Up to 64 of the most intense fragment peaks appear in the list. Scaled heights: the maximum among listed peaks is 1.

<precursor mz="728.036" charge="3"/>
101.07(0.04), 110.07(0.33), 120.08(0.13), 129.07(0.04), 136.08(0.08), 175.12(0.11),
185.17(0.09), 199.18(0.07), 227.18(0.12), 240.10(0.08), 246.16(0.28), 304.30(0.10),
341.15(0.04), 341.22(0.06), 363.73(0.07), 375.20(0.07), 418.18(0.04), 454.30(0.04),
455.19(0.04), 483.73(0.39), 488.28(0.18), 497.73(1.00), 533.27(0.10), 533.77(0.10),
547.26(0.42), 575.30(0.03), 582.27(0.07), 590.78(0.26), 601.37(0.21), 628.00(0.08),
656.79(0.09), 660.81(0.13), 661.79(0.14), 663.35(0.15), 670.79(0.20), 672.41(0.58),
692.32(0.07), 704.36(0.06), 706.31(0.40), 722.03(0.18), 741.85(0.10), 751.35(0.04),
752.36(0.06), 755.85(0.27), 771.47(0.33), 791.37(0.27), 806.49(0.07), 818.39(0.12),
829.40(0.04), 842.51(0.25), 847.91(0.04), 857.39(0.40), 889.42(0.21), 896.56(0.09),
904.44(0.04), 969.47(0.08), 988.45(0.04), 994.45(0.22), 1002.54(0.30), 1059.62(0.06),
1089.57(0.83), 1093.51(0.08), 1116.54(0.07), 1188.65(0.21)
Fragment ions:
m/z 110.07: immonium H
m/z 175.12: y1
m/z 199.18: internal IL-CO
m/z 227.18: internal IL
m/z 246.16: y2
m/z 375.20: y3
m/z 418.18: internal VSC(cam)A
m/z 488.28: y4
m/z 497.73: b8(2+)
m/z 547.26: b9(2+)
m/z 590.78: b10(2+)
m/z 601.37: y5
m/z 628.00: y16(3+)
m/z 661.79: b11-H2O(2+)
m/z 663.35: y12(2+)
m/z 670.79: b11(2+)
m/z 672.41: y6
m/z 706.31: b12(2+)
m/z 722.03: p-H2O(3+)
m/z 755.85: b13(2+)
m/z 771.47: y7
m/z 791.37: b14(2+)
m/z 829.40: a7
m/z 842.51: y8
m/z 847.91: b15(2+)
m/z 857.39: b7
m/z 904.44: b16(2+)
m/z 994.45: b8
m/z 1002.54: y9
m/z 1089.57: y10
m/z 1093.51: b9
m/z 1188.65: y11
Best match: ANDDRWVHVSC(cam)AVAILEAR
Confidence: 0.99
Monoisotopic mass: 2181.0749 Da
Bond coverage: 13 of 18
Species: Homo sapiens
Neutral mass: 2181.086 Da

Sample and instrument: The sample was prepared from Homo sapiens. The sample: strain: U2OS; material: cells; method: Q Exactive HF; fraction: F5. Digestion was done with trypsin. The experiment used HCD for fragmentation.